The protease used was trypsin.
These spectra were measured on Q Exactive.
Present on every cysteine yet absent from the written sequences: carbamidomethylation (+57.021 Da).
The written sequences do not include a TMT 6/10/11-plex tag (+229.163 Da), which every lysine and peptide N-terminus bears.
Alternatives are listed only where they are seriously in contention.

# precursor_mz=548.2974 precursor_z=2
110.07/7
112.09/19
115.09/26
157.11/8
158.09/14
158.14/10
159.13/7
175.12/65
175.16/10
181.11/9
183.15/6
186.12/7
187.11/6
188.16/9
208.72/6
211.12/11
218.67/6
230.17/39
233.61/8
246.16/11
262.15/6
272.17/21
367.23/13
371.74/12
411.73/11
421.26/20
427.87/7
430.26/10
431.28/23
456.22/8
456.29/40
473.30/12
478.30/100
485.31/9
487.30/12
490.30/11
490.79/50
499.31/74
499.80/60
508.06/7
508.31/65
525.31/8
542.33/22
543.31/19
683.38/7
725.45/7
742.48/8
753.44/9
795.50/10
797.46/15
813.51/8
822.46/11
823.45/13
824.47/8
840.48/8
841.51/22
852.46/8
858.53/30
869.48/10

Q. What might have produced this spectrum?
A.
1. SRS(ph)PLAR (95%)

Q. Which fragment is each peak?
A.
* 499.31 = precursor-98(2+)
* 175.12 = y1
* 456.29 = y4
* 230.17 = intact tag
* 542.33 = b3-98
* 112.09 = immonium R-17
* 158.09 = y1-17
* 473.30 = b2
* 246.16 = y2
* 525.31 = y5-98
* 157.11 = y1-18

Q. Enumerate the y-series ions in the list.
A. y1, y2 and y4.